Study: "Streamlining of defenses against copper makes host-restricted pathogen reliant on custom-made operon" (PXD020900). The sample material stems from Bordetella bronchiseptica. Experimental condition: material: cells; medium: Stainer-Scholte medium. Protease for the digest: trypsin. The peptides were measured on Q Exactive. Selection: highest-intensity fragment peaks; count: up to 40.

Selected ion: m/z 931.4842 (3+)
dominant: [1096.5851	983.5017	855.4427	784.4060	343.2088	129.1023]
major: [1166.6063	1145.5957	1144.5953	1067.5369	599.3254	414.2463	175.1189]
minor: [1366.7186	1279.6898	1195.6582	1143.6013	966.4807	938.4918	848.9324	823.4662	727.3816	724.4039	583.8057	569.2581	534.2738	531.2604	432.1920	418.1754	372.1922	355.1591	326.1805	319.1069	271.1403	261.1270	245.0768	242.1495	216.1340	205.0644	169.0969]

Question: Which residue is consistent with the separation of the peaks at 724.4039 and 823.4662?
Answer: The gap is 99.0623, which matches valine (V), residue mass 99.0684.

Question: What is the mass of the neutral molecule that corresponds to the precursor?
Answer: From (m/z − 1.00728) × 3 we get 2791.431 Da.

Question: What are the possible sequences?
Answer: AGIKPEQVDEVIM[Oxidation]GNVLQAGQGQAPAR, near certain, 99%

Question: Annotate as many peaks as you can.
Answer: y1 (175.12) | y3 (343.21) | y4 (414.25) | y6 (599.33) | y7 (727.38) | y8 (784.41) | y9 (855.44) | y10 (983.50) | y11 (1096.59) | y12 (1195.66) | y14 (1366.72) | b3 (242.15) | b7 (724.40) | b8 (823.47) | b9 (938.49) | b10 (1067.54) | b10++ (534.27) | b11 (1166.61) | b11++ (583.81) | b12 (1279.69) | b16++ (848.93) | y3-NH3 (326.18) | y10-NH3 (966.48) | int AP (169.10) | int M[Oxidation]G (205.06) | int DE (245.08) | int IM[Oxidation] (261.13) | int GNV (271.14) | int M[Oxidation]GN (319.11) | int PEQ (355.16) | int M[Oxidation]GNV (418.18) | int IM[Oxidation]GN (432.19) | int PEQVD (569.26)